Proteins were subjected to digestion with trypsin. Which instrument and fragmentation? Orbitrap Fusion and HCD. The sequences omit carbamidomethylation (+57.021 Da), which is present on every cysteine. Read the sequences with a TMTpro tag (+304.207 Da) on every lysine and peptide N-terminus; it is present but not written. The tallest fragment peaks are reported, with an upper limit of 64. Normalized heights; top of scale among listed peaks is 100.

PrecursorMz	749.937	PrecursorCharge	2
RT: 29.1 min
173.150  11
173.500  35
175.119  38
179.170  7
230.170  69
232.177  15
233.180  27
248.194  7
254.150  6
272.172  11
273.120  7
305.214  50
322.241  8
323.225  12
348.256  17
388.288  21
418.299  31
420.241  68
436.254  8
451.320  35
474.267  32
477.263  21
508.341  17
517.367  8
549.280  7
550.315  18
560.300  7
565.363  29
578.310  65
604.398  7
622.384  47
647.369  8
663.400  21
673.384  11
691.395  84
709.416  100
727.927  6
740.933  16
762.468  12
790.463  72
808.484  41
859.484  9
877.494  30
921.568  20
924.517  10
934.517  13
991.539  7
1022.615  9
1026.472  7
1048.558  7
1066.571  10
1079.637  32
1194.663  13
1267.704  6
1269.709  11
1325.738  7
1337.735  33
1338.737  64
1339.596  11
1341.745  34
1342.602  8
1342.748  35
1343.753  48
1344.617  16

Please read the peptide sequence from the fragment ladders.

The precursor's neutral mass is 1497.859 Da, given m/z 749.937 and charge 2+.

For the y series, read from the C-terminus and start from water plus a proton (19.018):
y1 451.320: +432.302 = K(+304.21)
y2 508.341: +57.021 = G
y3 565.363: +57.022 = G
y4 622.384: +57.021 = G
y5 709.416: +87.032 = S
y6 808.484: +99.068 = V
y7 921.568: +113.084 = L/I
y8 1022.615: +101.047 = T
y9 1079.637: +57.022 = G
Intact peptide (MH+) less the final y ion: 419.23 = D with the terminal +304.21

Stepping through the b ions from the N-terminus, beginning from a proton (1.007):
b1 420.241: +419.234 = D with the terminal +304.21
b2 477.263: +57.022 = G
b3 578.310: +101.047 = T
b4 691.395: +113.085 = L/I
b5 790.463: +99.068 = V
b6 877.494: +87.031 = S
b7 934.517: +57.023 = G
b8 991.539: +57.022 = G
b9 1048.558: +57.019 = G
MH+ less water exceeds the last b ion by 432.30, corresponding to K(+304.21)

We match the spectrum to DGTLVSGGGK, calculated mass 1497.865 Da. The ladders do not distinguish L from I.

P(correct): 99%
Ions assigned:
ion	m/z
cleaved tag	305.214
b1	420.241
y1	451.320
b2	477.263
y2	508.341
a3	550.315
b3-H2O	560.300
y3	565.363
b3	578.310
y4	622.384
a4	663.400
b4-H2O	673.384
b4	691.395
y5	709.416
precursor-H2O++	740.933
a5	762.468
b5	790.463
y6	808.484
b6-H2O	859.484
b6	877.494
y7	921.568
b7	934.517
b8	991.539
y8	1022.615
b9	1048.558
y9	1079.637